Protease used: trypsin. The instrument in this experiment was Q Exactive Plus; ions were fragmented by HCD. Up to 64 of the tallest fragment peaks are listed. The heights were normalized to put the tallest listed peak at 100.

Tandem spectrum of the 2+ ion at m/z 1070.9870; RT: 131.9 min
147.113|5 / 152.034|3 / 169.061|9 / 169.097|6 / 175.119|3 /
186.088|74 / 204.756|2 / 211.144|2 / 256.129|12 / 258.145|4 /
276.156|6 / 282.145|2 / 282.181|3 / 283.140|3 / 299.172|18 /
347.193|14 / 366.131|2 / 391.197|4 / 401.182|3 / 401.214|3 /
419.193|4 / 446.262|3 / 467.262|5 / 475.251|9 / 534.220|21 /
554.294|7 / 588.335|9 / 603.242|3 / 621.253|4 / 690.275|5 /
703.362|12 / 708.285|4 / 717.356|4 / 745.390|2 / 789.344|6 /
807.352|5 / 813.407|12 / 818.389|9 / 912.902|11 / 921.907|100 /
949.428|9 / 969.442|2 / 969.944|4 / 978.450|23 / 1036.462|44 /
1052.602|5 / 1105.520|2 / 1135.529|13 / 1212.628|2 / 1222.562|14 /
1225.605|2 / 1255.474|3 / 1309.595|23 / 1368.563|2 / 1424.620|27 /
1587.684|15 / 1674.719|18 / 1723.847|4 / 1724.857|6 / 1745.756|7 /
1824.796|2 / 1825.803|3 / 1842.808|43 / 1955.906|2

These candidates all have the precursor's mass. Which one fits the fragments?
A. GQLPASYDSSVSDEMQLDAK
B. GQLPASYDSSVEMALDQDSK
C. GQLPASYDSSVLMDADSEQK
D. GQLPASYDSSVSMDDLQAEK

GQLPASYDSSVSMDDLQAEK, listed as D. Ion types: b and y; matched: 21 for A, 19 for B, 19 for C and 26 for D.

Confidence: firm
Ions assigned: 147.113 is y1, 169.061 is b2-NH3, 169.097 is internal-PA, 186.088 is b2, 211.144 is internal-LP, 256.129 is internal-PAS, 258.145 is y2-H2O, 276.156 is y2, 282.145 is b3-NH3, 282.181 is internal-LPA, 299.172 is b3, 347.193 is y3, 366.131 is internal-SYD, 419.193 is internal-PASY, 467.262 is b5, 475.251 is y4, 534.220 is internal-PASYD, 554.294 is b6, 588.335 is y5, 621.253 is internal-PASYDS, 703.362 is y6, 717.356 is b7, 818.389 is y7, 912.902 is y17-H2O++, 921.907 is y17++, 949.428 is y8, 969.442 is y18-H2O++, 969.944 is y18-NH3++, 978.450 is y18++, 1036.462 is y9, 1105.520 is b11, 1135.529 is y10, 1222.562 is y11, 1309.595 is y12, 1424.620 is y13, 1587.684 is y14, 1674.719 is y15, 1745.756 is y16, 1824.796 is y17-H2O, 1825.803 is y17-H2O iso1, 1842.808 is y17, 1955.906 is y18